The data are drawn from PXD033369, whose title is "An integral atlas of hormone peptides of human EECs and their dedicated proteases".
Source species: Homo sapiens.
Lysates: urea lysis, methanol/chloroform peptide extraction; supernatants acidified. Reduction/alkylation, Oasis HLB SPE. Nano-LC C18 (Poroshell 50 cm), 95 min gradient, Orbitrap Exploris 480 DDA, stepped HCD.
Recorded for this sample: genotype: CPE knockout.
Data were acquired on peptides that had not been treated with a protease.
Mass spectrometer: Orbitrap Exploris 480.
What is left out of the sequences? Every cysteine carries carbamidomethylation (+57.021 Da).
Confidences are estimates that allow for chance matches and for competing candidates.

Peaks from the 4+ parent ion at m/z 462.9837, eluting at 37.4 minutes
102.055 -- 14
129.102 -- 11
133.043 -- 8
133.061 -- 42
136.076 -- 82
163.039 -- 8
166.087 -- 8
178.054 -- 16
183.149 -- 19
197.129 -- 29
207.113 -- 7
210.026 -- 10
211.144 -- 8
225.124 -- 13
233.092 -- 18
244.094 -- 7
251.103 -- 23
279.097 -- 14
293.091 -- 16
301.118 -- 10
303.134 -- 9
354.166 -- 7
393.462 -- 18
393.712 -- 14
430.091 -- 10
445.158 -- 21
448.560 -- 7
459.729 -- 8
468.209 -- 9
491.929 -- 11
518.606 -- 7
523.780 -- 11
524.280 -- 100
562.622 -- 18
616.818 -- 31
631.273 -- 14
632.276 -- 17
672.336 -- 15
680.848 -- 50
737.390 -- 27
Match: YDPLQWKSSHFERR
Confidence in the match: 99%
Modified residues: none
Formula: C84H121N25O23
Error: -0.6 ppm
Share of listed intensity explained: 61%
Cleavages seen: 7 of 13
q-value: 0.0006
From protein: Secretogranin-1 (CHGB, P05060)
Location: 526-539
Observed mass: 1847.906 Da
Residues the ladder does not order: S8-R14
Fragment ions:
102.055  imm. E
136.076  imm. Y
183.149  int(PL-CO)
211.144  int(PL)
251.103  a2
279.097  b2
393.462  y12++++
393.712  y12++++ isotope
459.729  y7++
491.929  y11+++
523.780  y8++
524.280  y12+++
562.622  y13+++
616.818  y9++
672.336  y10-NH3++
680.848  y10++
737.390  y11++